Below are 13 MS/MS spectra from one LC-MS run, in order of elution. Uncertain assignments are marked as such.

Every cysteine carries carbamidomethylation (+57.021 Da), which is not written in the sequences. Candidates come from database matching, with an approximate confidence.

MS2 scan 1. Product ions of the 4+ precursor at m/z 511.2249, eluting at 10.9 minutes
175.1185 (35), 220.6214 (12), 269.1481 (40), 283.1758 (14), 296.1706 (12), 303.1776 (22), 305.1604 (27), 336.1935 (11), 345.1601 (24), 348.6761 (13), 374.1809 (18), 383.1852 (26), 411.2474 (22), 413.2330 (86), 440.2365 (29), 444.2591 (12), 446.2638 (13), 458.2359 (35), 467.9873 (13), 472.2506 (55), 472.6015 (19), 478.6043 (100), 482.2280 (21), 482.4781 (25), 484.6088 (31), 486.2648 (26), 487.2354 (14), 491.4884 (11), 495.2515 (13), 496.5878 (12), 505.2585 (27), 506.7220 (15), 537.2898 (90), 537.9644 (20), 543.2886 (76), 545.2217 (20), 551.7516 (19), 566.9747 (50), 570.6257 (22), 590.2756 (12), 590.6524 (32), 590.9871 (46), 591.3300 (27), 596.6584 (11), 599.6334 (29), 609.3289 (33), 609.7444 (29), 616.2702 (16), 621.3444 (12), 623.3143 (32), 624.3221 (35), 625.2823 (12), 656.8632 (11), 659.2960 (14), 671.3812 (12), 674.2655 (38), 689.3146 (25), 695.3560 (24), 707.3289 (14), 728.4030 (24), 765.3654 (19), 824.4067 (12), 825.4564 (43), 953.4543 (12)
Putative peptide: RVSEHSS(ph)PEEEASPHQR (85%); else RVSEHS(ph)SPEEEASPHQR (10%)
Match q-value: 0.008
Taxon: Mus musculus
Measured neutral mass: 2040.870 Da
Annotation (top candidate):
175.1185 → y1
220.6214 → y3^2
269.1481 → y4^2
303.1776 → y2
305.1604 → b5^2
348.6761 → b6^2
383.1852 → b7-98^2
440.2365 → y3
444.2591 → a4
472.2506 → b4
506.7220 → precursor-18^4
537.2898 → y4
545.2217 → b9^2
590.2756 → y10^2
609.7444 → b10^2
624.3221 → y5
625.2823 → b11-98^2
674.2655 → b11^2
695.3560 → y6
765.3654 → b7-98
824.4067 → y7
953.4543 → y8

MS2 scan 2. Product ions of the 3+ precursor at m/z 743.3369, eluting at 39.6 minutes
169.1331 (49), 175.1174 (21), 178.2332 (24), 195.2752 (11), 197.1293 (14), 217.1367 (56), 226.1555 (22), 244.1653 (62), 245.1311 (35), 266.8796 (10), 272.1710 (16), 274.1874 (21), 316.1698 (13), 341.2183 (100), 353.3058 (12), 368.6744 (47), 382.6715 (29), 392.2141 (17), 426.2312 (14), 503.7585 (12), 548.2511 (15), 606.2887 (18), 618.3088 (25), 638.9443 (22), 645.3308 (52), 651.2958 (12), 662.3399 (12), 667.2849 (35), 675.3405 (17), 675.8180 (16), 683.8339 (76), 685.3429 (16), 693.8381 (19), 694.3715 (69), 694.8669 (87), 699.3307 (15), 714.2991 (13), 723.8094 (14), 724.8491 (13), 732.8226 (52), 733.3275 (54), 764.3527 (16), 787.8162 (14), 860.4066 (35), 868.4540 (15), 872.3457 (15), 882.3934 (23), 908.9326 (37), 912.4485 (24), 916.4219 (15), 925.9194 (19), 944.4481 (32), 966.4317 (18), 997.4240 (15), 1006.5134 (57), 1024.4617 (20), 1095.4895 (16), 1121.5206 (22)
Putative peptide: GSSDGFIVPPNKDGAS(ph)PEGTSK at M+1 (75%); else anything else (25%)
Measured neutral mass: 2226.989 Da (M+1 peak)
Annotation:
392.2141 → y4
618.3088 → y6
683.8339 → y14-98^2
723.8094 → y14-18^2
732.8226 → y14^2
733.3275 → y14^2+i
860.4066 → b9
912.4485 → y17^2
997.4240 → b20^2

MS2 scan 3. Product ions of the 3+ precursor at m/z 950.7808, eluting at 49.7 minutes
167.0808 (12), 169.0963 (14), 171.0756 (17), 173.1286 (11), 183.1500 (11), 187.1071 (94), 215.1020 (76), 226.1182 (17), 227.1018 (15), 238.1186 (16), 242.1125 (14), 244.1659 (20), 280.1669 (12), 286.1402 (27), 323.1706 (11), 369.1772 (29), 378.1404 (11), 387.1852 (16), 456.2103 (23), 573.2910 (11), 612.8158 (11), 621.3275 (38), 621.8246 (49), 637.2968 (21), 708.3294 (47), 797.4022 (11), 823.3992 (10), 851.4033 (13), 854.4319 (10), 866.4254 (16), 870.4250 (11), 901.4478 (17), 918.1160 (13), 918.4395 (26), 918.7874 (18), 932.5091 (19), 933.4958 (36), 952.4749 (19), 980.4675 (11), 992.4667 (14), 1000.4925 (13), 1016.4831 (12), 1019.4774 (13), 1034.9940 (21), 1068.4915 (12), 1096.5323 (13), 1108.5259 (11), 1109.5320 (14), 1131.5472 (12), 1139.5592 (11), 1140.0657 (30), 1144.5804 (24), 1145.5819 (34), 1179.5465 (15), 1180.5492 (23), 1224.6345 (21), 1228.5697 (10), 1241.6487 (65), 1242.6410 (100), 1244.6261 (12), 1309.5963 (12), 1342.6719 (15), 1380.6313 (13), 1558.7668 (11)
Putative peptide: DVATSPIS(ph)PTENNTTPPDALTRNTEK at M+1 (60%); else DVATSPISPT(ph)ENNTTPPDALTRNTEK at M+1 (10%); else DVATSPISPTENNT(ph)TPPDALTRNTEK at M+1 (5%); else DVATS(ph)PISPTENNTTPPDALTRNTEK at M+1 (5%); else anything else (20%)
Measured neutral mass: 2849.321 Da (M+1 peak)
Annotation (top candidate):
187.1071 → a2
215.1020 → b2
286.1402 → b3
369.1772 → b4-18
378.1404 → internal-PIS(ph)
387.1852 → b4
456.2103 → b5-18
612.8158 → y11-17^2
621.3275 → y11^2
621.8246 → y11^2+i
932.5091 → y8
1139.5592 → y21-98^2
1140.0657 → y21-98^2+i
1144.5804 → y10
1145.5819 → y10+i
1179.5465 → y21-18^2
1224.6345 → y11-17
1228.5697 → b23-17^2
1241.6487 → y11
1309.5963 → y24-17^2
1342.6719 → y12

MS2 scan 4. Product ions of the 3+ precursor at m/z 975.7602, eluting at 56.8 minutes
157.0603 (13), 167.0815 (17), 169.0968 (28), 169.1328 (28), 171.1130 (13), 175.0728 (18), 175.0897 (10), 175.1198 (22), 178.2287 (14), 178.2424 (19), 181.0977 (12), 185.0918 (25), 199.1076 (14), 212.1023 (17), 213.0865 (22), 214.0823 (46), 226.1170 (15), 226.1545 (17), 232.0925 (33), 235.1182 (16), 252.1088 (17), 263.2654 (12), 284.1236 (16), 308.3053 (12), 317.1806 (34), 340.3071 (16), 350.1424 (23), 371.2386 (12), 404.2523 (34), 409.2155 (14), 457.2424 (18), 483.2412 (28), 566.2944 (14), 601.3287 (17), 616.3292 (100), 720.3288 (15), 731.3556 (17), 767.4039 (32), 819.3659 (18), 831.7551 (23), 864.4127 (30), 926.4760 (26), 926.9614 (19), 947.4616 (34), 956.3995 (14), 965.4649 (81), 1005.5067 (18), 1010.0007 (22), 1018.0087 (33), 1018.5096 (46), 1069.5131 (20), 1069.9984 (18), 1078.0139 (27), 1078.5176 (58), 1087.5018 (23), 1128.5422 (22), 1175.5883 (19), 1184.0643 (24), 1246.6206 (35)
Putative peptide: SSGLQT(ph)PECLSREGS(ph)PIPHDPDLGSK at M+1 (60%); else SSGLQT(ph)PECLS(ph)REGSPIPHDPDLGSK at M+1 (10%); else SSGLQTPECLS(ph)REGS(ph)PIPHDPDLGSK at M+1 (10%); else anything else (20%)
Measured neutral mass: 2924.259 Da (M+1 peak)
Annotation (top candidate):
157.0603 → b2-18
175.0728 → b2
214.0823 → b3-18
232.0925 → b3
404.2523 → y4
483.2412 → y9^2
616.3292 → y6
731.3556 → y7
947.4616 → y9-18
965.4649 → y9
1087.5018 → y19^2
1175.5883 → y11

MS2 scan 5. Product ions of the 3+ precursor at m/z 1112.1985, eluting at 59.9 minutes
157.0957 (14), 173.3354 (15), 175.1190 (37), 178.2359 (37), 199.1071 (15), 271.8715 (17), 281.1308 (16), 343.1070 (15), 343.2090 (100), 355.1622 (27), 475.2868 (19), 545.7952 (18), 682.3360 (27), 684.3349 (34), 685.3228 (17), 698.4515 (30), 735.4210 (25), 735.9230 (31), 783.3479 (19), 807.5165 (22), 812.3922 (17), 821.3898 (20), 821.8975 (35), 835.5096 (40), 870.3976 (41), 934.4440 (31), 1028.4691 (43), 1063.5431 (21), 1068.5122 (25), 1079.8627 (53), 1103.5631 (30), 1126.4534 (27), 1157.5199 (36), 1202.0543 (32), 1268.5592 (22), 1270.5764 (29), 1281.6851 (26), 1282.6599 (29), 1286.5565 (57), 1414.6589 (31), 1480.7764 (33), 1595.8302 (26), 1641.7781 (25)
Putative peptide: KLETLLHSMEVAQNGVAKEEGTGESAGGS(ph)PAR at M+1 (70%); else KLETLLHSMEVAQNGVAKEEGTGES(ph)AGGSPAR at M+1 (15%)
Taxon: Mus musculus
Measured neutral mass: 3333.574 Da (M+1 peak)
Annotation (top candidate):
157.0957 → internal-GV
175.1190 → y1
343.2090 → y3
684.3349 → y8-98
698.4515 → b6
783.3479 → y16-18^2
821.3898 → y18-98^2
821.8975 → y18-98^2+i
835.5096 → b7
870.3976 → y18^2
1028.4691 → y12-98
1126.4534 → y12
1157.5199 → y13-98
1281.6851 → b11
1286.5565 → y14-98
1414.6589 → y15-98
1480.7764 → b13
1641.7781 → y18-98

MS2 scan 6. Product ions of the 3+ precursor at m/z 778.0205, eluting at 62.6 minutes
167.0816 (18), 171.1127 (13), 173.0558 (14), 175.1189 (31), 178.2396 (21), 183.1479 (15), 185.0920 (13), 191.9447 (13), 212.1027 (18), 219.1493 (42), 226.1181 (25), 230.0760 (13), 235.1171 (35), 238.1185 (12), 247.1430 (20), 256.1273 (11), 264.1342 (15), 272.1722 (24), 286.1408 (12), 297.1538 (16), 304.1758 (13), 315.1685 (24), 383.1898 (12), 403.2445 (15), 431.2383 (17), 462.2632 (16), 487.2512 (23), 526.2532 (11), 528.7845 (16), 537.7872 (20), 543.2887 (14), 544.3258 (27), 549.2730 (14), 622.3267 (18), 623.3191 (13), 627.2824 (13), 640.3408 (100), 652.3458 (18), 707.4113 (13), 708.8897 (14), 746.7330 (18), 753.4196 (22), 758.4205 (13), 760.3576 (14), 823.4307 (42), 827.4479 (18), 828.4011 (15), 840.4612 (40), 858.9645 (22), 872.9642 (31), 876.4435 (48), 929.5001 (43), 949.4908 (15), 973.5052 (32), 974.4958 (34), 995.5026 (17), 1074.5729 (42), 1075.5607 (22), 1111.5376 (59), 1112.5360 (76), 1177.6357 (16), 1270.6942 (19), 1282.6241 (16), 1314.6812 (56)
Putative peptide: VFSGGEDLEAVSS(ph)PPTSESLSR at M+1 (25%); else VFSGGEDLEAVS(ph)SPPTSESLSR at M+1 (25%); else anything else (50%)
Measured neutral mass: 2331.040 Da (M+1 peak)
Annotation (top candidate):
175.1189 → y1
219.1493 → a2
247.1430 → b2
462.2632 → y4
487.2512 → y9^2
876.4435 → y8
973.5052 → y9

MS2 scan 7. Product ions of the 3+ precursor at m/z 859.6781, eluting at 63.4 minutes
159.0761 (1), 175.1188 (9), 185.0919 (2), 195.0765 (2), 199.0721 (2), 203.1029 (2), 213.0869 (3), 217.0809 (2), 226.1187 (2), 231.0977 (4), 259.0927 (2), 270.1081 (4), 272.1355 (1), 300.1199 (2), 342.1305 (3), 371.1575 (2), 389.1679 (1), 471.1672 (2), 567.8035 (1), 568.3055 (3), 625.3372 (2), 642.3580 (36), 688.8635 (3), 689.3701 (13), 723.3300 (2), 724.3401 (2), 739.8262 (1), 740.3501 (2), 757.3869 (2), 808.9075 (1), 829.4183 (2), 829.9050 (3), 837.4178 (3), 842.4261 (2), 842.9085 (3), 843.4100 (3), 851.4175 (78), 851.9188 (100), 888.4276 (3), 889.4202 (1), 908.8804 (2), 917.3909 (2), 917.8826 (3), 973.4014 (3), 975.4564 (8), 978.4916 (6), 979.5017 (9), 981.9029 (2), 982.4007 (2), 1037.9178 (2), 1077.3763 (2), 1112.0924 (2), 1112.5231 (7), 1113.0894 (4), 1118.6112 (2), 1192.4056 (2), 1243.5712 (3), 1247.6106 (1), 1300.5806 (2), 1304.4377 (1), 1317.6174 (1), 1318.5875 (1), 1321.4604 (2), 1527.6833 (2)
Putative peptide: ASETEENGS(ph)DSFMHSMDPQLER (45%); else ASETEENGSDS(ph)FMHSMDPQLER (40%); else anything else (15%)
Taxon: Mus musculus
Measured neutral mass: 2576.012 Da
Annotation (top candidate):
159.0761 → b2
175.1188 → y1
270.1081 → b3-18
371.1575 → b4-18
389.1679 → b4
471.1672 → internal-HSMD
625.3372 → y5-17
642.3580 → y5
740.3501 → y6-17
757.3869 → y6
888.4276 → y7
975.4564 → y8
1112.5231 → y9
1243.5712 → y10

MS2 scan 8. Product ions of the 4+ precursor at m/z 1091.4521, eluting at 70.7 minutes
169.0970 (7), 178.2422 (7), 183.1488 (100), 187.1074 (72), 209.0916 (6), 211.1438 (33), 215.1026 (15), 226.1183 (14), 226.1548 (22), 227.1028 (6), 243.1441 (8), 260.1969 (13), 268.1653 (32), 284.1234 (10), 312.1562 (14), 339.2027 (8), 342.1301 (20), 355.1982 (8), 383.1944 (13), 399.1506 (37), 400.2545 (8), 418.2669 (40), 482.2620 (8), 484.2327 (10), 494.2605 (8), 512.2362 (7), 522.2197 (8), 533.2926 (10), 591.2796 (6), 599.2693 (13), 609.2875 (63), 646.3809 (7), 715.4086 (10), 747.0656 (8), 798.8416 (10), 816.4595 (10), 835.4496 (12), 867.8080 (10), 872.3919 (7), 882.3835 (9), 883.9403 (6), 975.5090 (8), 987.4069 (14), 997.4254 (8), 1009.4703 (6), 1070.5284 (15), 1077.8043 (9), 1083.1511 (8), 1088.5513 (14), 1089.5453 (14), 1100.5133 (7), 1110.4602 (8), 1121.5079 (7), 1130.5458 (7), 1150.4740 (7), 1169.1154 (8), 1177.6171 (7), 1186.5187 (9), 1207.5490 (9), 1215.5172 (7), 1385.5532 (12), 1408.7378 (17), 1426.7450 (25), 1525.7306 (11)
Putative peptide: DVPLGPEDPKEEDGS(ph)FDYS(ph)DEDNKPLQGSQTS(ph)LDGTIK (30%); else DVPLGPEDPKEEDGS(ph)FDY(ph)SDEDNKPLQGSQTS(ph)LDGTIK (15%); else DVPLGPEDPKEEDGSFDY(ph)S(ph)DEDNKPLQGSQTS(ph)LDGTIK (15%); else DVPLGPEDPKEEDGS(ph)FDYS(ph)DEDNKPLQGSQT(ph)SLDGTIK (10%); else anything else (30%)
Measured neutral mass: 4361.779 Da
Annotation (top candidate):
187.1074 → a2
215.1026 → b2
260.1969 → y2
268.1653 → internal-PLG
284.1234 → internal-GPE
312.1562 → b3
339.2027 → internal-PLQ
342.1301 → internal-PED
355.1982 → internal-PKE
399.1506 → internal-GPED
400.2545 → y4-18
418.2669 → y4
482.2620 → b5
494.2605 → internal-PLGPE
533.2926 → y5
599.2693 → internal-PKEED
609.2875 → internal-PLGPED
646.3809 → y6
715.4086 → y7-98
816.4595 → y8-98
883.9403 → y16^2
1088.5513 → y11-98
1089.5453 → y11-98+i
1150.4740 → b30^3
1426.7450 → y14-98

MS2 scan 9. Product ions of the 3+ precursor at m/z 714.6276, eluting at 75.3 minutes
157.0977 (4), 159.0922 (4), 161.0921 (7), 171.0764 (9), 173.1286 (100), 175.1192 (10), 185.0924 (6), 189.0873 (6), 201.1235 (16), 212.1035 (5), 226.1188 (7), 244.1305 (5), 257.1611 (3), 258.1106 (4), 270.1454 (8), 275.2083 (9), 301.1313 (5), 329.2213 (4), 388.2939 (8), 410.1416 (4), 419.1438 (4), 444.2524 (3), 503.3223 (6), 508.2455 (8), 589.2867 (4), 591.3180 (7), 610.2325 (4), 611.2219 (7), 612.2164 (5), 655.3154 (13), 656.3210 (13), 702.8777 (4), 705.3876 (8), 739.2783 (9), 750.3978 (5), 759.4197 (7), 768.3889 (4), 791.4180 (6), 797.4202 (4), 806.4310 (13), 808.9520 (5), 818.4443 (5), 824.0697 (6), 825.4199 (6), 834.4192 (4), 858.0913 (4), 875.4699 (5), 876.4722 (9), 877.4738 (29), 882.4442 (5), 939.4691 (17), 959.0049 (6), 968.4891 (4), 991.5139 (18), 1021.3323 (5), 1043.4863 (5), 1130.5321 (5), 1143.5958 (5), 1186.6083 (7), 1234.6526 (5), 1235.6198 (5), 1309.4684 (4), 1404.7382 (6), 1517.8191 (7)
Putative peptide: GASS(ph)PDMEPSYGGGLFDM(ox)VK at M+1 (50%); else GASSPDMEPS(ph)YGGGLFDM(ox)VK at M+1 (20%); else GASSPDMEPSY(ph)GGGLFDM(ox)VK at M+1 (10%); else GAS(ph)SPDMEPSYGGGLFDM(ox)VK at M+1 (10%)
Taxon: Mus musculus
Measured neutral mass: 2140.861 Da (M+1 peak)
Annotation (top candidate):
329.2213 → y3-64
508.2455 → y4
591.3180 → y5-64
655.3154 → y5
656.3210 → y5+i
818.4443 → y8-64
825.4199 → y7
875.4699 → y9-64
876.4722 → y9-64+i
882.4442 → y8
939.4691 → y9
1021.3323 → b10-18

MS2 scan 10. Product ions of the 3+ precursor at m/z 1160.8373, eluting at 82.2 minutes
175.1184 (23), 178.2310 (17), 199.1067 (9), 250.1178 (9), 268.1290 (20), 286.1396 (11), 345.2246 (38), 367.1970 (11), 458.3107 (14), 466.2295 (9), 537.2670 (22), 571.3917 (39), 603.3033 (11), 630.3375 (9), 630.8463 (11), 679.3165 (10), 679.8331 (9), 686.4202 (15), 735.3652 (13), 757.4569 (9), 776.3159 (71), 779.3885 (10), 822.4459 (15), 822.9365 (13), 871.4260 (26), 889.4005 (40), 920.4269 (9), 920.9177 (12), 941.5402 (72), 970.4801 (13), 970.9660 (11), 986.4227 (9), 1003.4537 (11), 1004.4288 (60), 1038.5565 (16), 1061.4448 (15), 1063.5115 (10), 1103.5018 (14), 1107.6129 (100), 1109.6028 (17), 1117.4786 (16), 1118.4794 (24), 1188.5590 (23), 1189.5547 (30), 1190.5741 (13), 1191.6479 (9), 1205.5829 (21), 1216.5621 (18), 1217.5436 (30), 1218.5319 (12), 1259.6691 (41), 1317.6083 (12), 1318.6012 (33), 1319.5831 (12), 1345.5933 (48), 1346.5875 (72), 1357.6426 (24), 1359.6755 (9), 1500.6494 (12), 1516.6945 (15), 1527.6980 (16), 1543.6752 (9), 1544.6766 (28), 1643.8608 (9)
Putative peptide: RDTSSNDINGGVEPTPSTVS(ph)T(ph)PS(ph)PSADLLGLR (25%); else RDTSSNDINGGVEPTPS(ph)TVST(ph)PS(ph)PSADLLGLR (15%); else RDTSSNDINGGVEPTPST(ph)VST(ph)PS(ph)PSADLLGLR (15%); else RDTSSNDINGGVEPT(ph)PSTVST(ph)PS(ph)PSADLLGLR (10%); else anything else (35%)
Measured neutral mass: 3479.490 Da
Annotation (top candidate):
175.1184 → y1
199.1067 → internal-PT
268.1290 → internal-GVE-18
286.1396 → internal-GVE
345.2246 → y3
458.3107 → y4
571.3917 → y5
603.3033 → y11^2
686.4202 → y6
757.4569 → y7
776.3159 → b7
889.4005 → b8
920.4269 → y17-98^2
941.5402 → y9
986.4227 → b9-17
1003.4537 → b9
1107.6129 → y11-98
1117.4786 → b11
1188.5590 → y11-17
1189.5547 → y11-17+i
1205.5829 → y11
1216.5621 → b12
1317.6083 → a13
1345.5933 → b13
1346.5875 → b13+i
1543.6752 → b15

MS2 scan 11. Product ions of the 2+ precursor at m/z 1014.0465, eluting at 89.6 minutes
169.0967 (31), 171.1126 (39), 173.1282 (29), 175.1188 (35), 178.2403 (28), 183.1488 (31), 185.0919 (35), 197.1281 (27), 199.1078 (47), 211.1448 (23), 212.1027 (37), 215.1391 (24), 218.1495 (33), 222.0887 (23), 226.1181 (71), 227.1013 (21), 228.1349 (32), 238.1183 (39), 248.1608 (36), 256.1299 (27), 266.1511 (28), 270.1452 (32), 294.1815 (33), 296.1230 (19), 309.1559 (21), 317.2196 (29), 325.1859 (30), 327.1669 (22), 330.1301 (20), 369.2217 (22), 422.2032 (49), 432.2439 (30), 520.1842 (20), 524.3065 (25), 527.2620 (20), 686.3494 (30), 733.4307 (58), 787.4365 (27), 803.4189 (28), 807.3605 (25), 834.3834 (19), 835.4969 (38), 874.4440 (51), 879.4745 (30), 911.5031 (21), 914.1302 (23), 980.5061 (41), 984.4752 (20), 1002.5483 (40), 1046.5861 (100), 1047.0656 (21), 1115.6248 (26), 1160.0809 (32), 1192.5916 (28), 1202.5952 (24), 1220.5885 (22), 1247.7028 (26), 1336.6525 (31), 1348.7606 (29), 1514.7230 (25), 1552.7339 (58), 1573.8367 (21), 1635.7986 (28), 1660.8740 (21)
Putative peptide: TPAPSPQTSLPN(deam)PITYLTK (45%); else TPAPSPQ(deam)TSLPNPITYLTK (15%); else TPAPSPQTSLPNPITYLTK at M+1 (5%); else anything else (35%)
Measured neutral mass: 2026.078 Da
Annotation (top candidate):
171.1126 → a2
199.1078 → b2
238.1183 → internal-APS-18
248.1608 → y2
256.1299 → internal-APS
266.1511 → internal-PAP
270.1452 → b3
309.1559 → internal-PQT-18
327.1669 → internal-PQT
524.3065 → y4
787.4365 → y14^2
835.4969 → y7
879.4745 → y16^2
980.5061 → b10
1192.5916 → b12
1247.7028 → y11
1348.7606 → y12
1573.8367 → y14
1660.8740 → y15

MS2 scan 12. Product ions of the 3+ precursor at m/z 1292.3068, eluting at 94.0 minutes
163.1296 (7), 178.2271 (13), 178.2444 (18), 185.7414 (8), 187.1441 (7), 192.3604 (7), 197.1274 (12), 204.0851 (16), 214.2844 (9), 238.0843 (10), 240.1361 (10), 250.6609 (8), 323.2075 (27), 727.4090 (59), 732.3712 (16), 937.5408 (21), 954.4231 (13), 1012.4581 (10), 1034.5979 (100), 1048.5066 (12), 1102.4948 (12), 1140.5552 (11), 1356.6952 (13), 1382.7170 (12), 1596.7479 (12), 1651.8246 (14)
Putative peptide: FTSSQTQSPTPPKPPS(ph)PSFELGLSNFPPLPGAAGNLK at M+1 (20%); else FTSSQTQSPTPPKPPSPSFELGLS(ph)NFPPLPGAAGNLK at M+1 (5%); else FTSSQTQS(ph)PTPPKPPSPSFELGLSNFPPLPGAAGNLK at M+1 (5%); else FTSSQTQSPTPPKPPSPS(ph)FELGLSNFPPLPGAAGNLK at M+1 (5%); else anything else (65%)
Measured neutral mass: 3873.899 Da (M+1 peak)
Annotation (top candidate):
323.2075 → internal-PPK
727.4090 → y8
937.5408 → y10
1034.5979 → y11
1356.6952 → y26^2

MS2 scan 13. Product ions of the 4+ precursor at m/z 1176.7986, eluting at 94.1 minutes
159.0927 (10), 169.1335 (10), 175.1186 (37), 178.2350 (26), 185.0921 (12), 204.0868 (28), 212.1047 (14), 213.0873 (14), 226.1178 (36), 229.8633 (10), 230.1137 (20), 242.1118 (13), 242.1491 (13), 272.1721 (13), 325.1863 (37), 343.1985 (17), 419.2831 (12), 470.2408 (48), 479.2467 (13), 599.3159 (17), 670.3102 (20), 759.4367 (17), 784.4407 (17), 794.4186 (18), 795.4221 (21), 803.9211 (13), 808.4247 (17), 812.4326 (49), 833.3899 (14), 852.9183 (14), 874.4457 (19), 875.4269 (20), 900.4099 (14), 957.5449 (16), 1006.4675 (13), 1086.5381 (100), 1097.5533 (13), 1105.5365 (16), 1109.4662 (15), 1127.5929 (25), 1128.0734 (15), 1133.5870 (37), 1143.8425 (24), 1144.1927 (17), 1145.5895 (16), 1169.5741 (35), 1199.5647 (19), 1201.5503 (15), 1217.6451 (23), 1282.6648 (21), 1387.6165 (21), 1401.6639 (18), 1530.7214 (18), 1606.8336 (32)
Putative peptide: QTLPPFQPQITDDYGLDNFDTQFTSEPVQLT(ph)PDDEDVIKR at M+1 (70%); else QTLPPFQPQITDDYGLDN(deam)FDTQFTSEPVQLT(ph)PDDEDVIKR (15%); else anything else (15%)
Taxon: Mus musculus
Measured neutral mass: 4703.165 Da (M+1 peak)
Annotation (top candidate):
175.1186 → y1
212.1047 → b2-18
213.0873 → b2-17
226.1178 → internal-QP
230.1137 → b2
242.1491 → internal-QI
325.1863 → b3-18
343.1985 → b3
470.2408 → internal-PPFQ
759.4367 → y6
784.4407 → a7
794.4186 → b7-18
795.4221 → b7-18+i
803.9211 → y14-98^2
812.4326 → b7
852.9183 → y14^2
1086.5381 → y9
1133.5870 → b10-17
1169.5741 → y10-98
1199.5647 → y20^2
1282.6648 → y11-98
1387.6165 → y23^2
1606.8336 → y14-98

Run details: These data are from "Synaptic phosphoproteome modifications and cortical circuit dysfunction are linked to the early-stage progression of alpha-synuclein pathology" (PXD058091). Sample organism: Mus musculus. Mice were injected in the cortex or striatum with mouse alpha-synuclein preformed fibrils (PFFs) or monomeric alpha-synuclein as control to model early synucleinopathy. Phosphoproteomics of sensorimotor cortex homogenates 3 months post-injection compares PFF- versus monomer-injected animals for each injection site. Cleavage enzyme: trypsin. The peptide ions were fragmented by HCD; the mass spectrometer was Orbitrap Fusion Lumos.